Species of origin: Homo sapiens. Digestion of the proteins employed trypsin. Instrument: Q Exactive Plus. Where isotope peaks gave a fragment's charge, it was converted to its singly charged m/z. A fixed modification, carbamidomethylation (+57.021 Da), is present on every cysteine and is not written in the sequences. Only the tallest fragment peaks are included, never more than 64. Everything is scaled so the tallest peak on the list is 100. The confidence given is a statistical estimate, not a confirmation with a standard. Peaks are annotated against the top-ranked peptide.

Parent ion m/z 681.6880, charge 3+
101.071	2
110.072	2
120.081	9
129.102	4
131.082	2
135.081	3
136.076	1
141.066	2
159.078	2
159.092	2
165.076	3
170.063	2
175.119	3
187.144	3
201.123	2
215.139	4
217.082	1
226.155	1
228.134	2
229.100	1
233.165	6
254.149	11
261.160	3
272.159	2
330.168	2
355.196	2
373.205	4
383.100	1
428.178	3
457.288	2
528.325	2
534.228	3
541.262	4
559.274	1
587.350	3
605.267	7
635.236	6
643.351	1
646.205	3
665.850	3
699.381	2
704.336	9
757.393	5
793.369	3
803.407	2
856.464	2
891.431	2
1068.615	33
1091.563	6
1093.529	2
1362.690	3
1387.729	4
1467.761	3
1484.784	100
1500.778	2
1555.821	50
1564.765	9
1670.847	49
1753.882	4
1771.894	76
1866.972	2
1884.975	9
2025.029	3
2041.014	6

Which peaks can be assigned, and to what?
175.12 -> y1 +R; 587.35 -> y5; 1068.62 -> y9; 1387.73 -> y12 +GFD; 1484.78 -> y13 +P; 1555.82 -> y14 +A; 1670.85 -> y15 +D; 1771.89 -> y16 +T; 1884.98 -> y17 +I; 159.08 -> b2 +GT; 272.16 -> b3 +I; 373.21 -> b4 +T; 559.27 -> b6 +DA; 1467.76 -> y13-NH3; 1753.88 -> y16-H2O; 1866.97 -> y17-H2O; 141.07 -> b2-H2O; 254.15 -> b3-H2O; 355.20 -> b4-H2O; 541.26 -> b6-H2O; 131.08 -> a2; 187.14 -> int(TI-CO); 215.14 -> int(TI); 217.08 -> int(TD); 330.17 -> int(ITD); 120.08 -> Imm-F

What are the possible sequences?
1. GTITDAPGFDPLRDAEVLR: high